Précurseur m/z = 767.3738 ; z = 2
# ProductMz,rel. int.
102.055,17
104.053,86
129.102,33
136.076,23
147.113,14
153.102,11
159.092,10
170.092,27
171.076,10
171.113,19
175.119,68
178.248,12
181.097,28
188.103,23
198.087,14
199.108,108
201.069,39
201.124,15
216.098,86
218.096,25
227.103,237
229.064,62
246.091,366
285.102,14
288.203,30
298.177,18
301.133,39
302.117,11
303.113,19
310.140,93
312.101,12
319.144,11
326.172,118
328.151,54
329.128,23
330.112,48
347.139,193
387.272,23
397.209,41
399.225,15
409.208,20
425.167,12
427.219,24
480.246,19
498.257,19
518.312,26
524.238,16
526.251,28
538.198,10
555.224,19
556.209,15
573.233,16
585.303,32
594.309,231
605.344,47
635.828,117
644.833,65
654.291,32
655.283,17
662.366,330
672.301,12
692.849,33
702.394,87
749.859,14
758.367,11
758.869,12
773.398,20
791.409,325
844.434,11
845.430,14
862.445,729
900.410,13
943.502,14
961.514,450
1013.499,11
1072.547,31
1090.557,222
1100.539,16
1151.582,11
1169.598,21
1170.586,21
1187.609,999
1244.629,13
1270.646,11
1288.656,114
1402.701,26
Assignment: MNTPEVAEGSMVLR (99%)
PTMs: none; Molecular formula: C63H108N18O22S2; Monoisotopic mass: 1532.7327 Da; Intensity explained: 90%; Bonds covered: 13 of 13; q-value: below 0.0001
What each peak is:
102.055	Imm-E
104.053	Imm-M
171.113	VA internal
175.119	y1
181.097	TP-H2O internal
188.103	NT-CO internal
198.087	NT-H2O internal
199.108	TP internal
216.098	NT internal
218.096	a2
227.103	PE internal
229.064	b2-NH3
246.091	b2
288.203	y2
310.140	TPE-H2O internal
319.144	a3
326.172	PEV internal
328.151	TPE internal
329.128	b3-H2O
330.112	b3-NH3
347.139	b3
387.272	y3
397.209	PEVA internal
427.219	TPEV internal
518.312	y4
526.251	PEVAE internal
555.224	b5-H2O
556.209	b5-NH3
573.233	b5
585.303	y11-H2O 2+
594.309	y11 2+
605.344	y5
635.828	y12-H2O 2+
644.833	y12 2+
654.291	b6-H2O
662.366	y6
672.301	b6
692.849	y13-H2O 2+
758.367	prec-H2O 2+
758.869	prec-H2O 2+ isotope
773.398	y7-H2O
791.409	y7
844.434	y8-H2O
862.445	y8
943.502	y9-H2O
961.514	y9
1072.547	y10-H2O
1090.557	y10
1169.598	y11-H2O
1170.586	y11-NH3
1187.609	y11
1270.646	y12-H2O
1288.656	y12
1402.701	y13

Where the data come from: The sample was prepared from Prevotella intermedia ATCC 25611 = DSM 20706. The proteins underwent trypsin digestion. Instrument: Orbitrap Fusion Lumos.